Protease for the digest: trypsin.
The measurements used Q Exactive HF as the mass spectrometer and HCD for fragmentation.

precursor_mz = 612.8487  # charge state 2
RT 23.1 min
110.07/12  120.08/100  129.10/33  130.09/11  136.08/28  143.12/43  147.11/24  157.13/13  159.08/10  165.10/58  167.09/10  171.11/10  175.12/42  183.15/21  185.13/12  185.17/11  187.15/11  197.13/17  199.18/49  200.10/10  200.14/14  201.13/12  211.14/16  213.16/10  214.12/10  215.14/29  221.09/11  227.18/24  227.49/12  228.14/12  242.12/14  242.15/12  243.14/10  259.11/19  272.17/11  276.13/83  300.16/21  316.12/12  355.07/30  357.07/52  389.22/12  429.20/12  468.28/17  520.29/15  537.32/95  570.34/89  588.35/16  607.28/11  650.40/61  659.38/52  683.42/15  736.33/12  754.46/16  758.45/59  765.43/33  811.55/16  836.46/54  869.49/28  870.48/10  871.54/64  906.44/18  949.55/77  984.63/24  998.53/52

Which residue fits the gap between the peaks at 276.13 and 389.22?
The interval measures 113.09 and matches leucine or isoleucine (L/I), residue mass 113.08.

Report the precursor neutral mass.
With 1.00728 as the proton mass, (m/z − 1.00728) × 2 = 1223.683 Da.

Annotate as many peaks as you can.
y1 (175.12), y2 (272.17), y5 (537.32), y6 (650.40), y7 (765.43), y8 (836.46), y9 (949.55), b2 (276.13), b3 (389.22), y5-NH3 (520.29), b2-NH3 (259.11), int. LAD (300.16), imm F (120.08)

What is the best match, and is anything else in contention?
{"FQLADIPPAPR": 0.90}

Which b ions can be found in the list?
b2 and b3.

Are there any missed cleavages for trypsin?
None were missed.

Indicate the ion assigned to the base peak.
Ion imm F is the peak at m/z 120.08: the immonium ion of phenylalanine.